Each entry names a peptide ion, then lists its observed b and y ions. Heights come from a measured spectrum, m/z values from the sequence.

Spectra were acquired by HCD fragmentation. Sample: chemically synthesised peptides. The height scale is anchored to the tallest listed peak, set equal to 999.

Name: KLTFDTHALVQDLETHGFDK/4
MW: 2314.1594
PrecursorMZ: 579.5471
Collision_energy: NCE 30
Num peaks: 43
147.113 350 y_1
242.186 150 b_2
262.140 150 y_2
302.148 187 y_5^2
352.672 387 y_6^2
409.208 112 y_3
417.193 50 y_7^2
422.222 562 b_7^2
457.740 487 b_8^2
466.230 474 y_4
473.735 525 y_8^2
514.282 412 b_9^2
531.249 175 y_9^2
537.271 200 y_14^3
563.816 300 b_10^2
570.953 737 y_15^3
595.278 187 y_10^2
603.289 474 y_5
605.329 474 b_5
609.295 125 y_16^3
627.846 100 b_11^2
636.327 37 b_17^3
644.812 362 y_11^2
685.359 999 b_12^2
692.001 637 y_18^3
701.354 350 y_12^2
704.336 687 y_6
706.377 200 b_6
723.692 200 b_19^3
729.695 250 y_19^3
736.873 474 y_13^2
741.901 50 b_13^2
805.402 162 y_14^2
806.422 200 b_14^2
833.379 600 y_7
855.926 50 y_15^2
913.439 187 y_16^2
946.463 162 y_8
986.974 62 y_17^2
1027.521 50 b_18^2
1037.497 62 y_18^2
1061.490 350 y_9
1189.548 175 y_10

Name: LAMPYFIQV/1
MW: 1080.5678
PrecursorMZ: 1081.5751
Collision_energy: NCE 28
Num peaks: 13
185.128 60 b_2
246.145 180 y_2
316.169 70 b_3
359.229 100 y_3
413.222 60 b_4
506.297 90 y_4
576.285 140 b_5
669.361 40 y_5
723.353 739 b_6
766.413 999 y_6
836.438 360 b_7
897.454 250 y_7
964.496 110 b_8

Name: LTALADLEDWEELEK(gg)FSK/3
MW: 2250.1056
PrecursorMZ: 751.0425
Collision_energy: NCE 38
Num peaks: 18
147.113 340 y_1
215.139 749 b_2
234.145 490 y_2
286.176 500 b_3
381.213 649 y_3
399.260 70 b_4
470.297 70 b_5
585.324 120 b_6
623.351 999 y_4
698.408 60 b_7
752.394 749 y_5
865.478 789 y_6
942.478 60 b_9
994.520 829 y_7
1123.563 699 y_8
1309.642 400 y_9
1424.669 400 y_10
1553.712 190 y_11